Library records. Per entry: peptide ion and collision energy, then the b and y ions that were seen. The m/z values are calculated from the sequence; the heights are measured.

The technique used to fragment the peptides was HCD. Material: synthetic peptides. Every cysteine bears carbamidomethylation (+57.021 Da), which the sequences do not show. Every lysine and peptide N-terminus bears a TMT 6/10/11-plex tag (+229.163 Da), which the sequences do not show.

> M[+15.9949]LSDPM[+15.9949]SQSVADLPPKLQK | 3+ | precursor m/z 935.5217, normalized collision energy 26
376.2757 9 y1
377.2056 5 b1
490.2897 4 b2
504.3343 5 y2
536.3682 4 y5^2
577.3217 4 b3
584.8945 100 y6^2
617.4184 4 y3
641.4366 57 y7^2
692.3486 42 b4
698.9500 5 y8^2
734.4686 7 y9^2
784.0028 2 y10^2
789.4014 2 b5
827.5188 4 y11^2
974.6763 3 y4
1023.4688 4 b7
1057.1082 18 y15^2
1071.7290 17 y5
1114.6217 1 y16^2
1151.1154 2 b17^2
1151.5275 3 b8
1168.7819 72 y6
1214.6797 1 y18^2
1238.5594 2 b9
1281.8658 7 y7
1337.6278 1 b10
1396.8928 4 y8
1467.9299 7 y9
1523.6919 7 b12
1636.7760 5 b13

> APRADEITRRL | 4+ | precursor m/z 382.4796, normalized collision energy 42
273.1795 15 y4^2
277.6842 18 b3^2
288.2030 10 y2
301.2073 77 b1
313.2028 4 b4^2
329.7216 8 y5^2
370.7163 100 b5^2
394.2429 12 y6^2
409.5703 3 y10^3
413.9051 1 b9^3
435.2375 19 b6^2
451.7563 4 y7^2
487.2749 5 y8^2
542.3034 2 b8^2
545.3518 1 y4

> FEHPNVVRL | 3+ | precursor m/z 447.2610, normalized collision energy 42
288.2030 9 y2
322.1737 6 b3^2
377.2386 58 b1
387.2714 12 y3
427.7216 5 b5^2
486.3398 16 y4
506.2812 100 b2
600.3828 39 y5
643.3401 12 b3
697.4355 16 y6

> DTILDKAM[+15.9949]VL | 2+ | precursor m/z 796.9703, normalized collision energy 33
231.1703 5 y2
345.1971 43 b1
446.2448 25 b2
559.3289 28 b3
572.8525 37 b6^2
608.3711 61 b7^2
672.4130 73 b4
681.8888 70 b8^2
731.4230 85 b9^2
787.4399 100 b5
806.5007 45 y5
921.5276 11 y6
1034.6117 12 y7
1147.6958 8 y8
1215.7349 5 b7
1248.7435 8 y9

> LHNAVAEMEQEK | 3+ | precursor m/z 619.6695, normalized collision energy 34
240.6602 3 b2^2
297.6817 51 b3^2
317.1921 1 y3^2
333.2003 100 b4^2
343.2543 3 b1
376.2757 33 y1
382.7345 32 b5^2
418.2530 31 b6^2
480.3132 10 b2
482.7743 39 b7^2
505.3183 28 y2
548.2946 3 b8^2
594.3561 7 b3
612.8159 3 b9^2
633.3769 25 y3
665.3932 15 b4
762.4195 20 y4
764.4617 13 b5
835.4988 7 b6
893.4600 10 y5
964.5413 8 b7
1022.5026 5 y6
1093.5397 6 y7
1095.5818 2 b8
1224.6244 2 b9

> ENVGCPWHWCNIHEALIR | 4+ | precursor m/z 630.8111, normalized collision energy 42
175.1190 68 y1
288.2030 10 y2
359.2128 27 b1
369.7165 20 y6^2
401.2871 20 y3
472.3242 56 y4
473.2557 100 b2
563.2953 10 y9^2
572.3242 41 b3
601.3668 68 y5
605.2872 20 b8^2
629.3456 76 b4
656.3350 5 y10^2
724.8644 7 y11^2
738.4257 41 y6
778.3422 10 b10^2
789.3763 54 b5
835.3637 10 b11^2
851.5098 7 y7
965.5527 12 y8
1072.5083 17 b7
1125.5834 22 y9
1311.6626 12 y10

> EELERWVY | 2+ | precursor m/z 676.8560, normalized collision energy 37
182.0812 19 y1
281.1496 10 y2
359.2128 26 b1
443.7452 100 b5^2
488.2554 41 b2
536.7849 27 b6^2
586.3191 30 b7^2
601.3395 45 b3
623.3300 29 y4
730.3821 52 b4
752.3726 8 y5
865.4567 29 y6
886.4832 8 b5
994.4993 38 y7

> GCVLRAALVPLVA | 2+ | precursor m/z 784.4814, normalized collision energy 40
189.1234 18 y2
287.1917 6 b1
302.2074 4 y3
399.2602 11 y4
443.7602 10 b6^2
447.2223 10 b2
479.2787 61 b7^2
535.8207 100 b8^2
546.2907 17 b3
585.3549 92 b9^2
633.8813 72 b10^2
659.3748 13 b4
690.4233 43 b11^2
739.9576 7 b12^2
815.4759 4 b5
886.5130 5 b6
909.5880 2 y9
957.5501 11 b7
1070.6342 32 b8
1169.7026 30 b9
1281.7711 3 y12
1379.8395 5 b11